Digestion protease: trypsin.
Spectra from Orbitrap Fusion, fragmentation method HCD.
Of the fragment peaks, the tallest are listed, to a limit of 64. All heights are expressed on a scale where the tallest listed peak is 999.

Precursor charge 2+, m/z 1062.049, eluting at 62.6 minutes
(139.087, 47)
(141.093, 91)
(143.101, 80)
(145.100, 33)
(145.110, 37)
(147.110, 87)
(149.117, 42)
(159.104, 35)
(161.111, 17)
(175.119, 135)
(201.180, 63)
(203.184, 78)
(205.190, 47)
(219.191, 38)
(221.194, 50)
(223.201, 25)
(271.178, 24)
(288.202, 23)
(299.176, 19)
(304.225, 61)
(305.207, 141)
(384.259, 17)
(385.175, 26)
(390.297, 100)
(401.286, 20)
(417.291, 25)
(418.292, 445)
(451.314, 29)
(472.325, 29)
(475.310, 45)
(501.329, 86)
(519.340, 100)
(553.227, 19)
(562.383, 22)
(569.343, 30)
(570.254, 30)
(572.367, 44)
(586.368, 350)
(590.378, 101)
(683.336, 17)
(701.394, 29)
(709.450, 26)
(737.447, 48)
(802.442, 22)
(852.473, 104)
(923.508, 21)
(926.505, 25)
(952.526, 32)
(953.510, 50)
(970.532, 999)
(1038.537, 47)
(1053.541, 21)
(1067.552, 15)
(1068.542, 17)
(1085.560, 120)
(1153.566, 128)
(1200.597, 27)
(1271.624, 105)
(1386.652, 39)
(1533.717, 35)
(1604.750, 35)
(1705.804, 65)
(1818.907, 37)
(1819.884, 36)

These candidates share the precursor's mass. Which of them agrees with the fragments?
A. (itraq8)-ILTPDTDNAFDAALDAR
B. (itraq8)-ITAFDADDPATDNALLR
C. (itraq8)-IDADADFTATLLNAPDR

B
Ion matches (b and y): 3 for A, 23 for B and 5 for C.

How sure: 99%
Explained peaks: 970.532 (y9), 418.292 (b1), 586.368 (y5), 175.119 (y1), 1153.566 (b8), 1085.560 (y10), 1271.624 (y12), 852.473 (b5), 590.378 (b3), 519.340 (b2), 390.297 (a1), 501.329 (b2-H2O), 1705.804 (y16), 953.510 (y9-NH3), 737.447 (b4), 1038.537 (b7), 572.367 (b3-H2O), 1386.652 (y13), 1604.750 (y15), 1533.717 (y14), 952.526 (y9-H2O), 570.254 (internal-PATDNA), 569.343 (y5-NH3), 701.394 (y6), 472.325 (y4), 1200.597 (y11), 709.450 (a4), 385.175 (internal-DPAT), 271.178 (y2-NH3), 288.202 (y2), 802.442 (y7), 562.383 (a3), 923.508 (b6), 1053.541 (prec-NH3(2+)), 401.286 (y3), 1068.542 (y10-NH3), 384.259 (y3-NH3), 1067.552 (y10-H2O)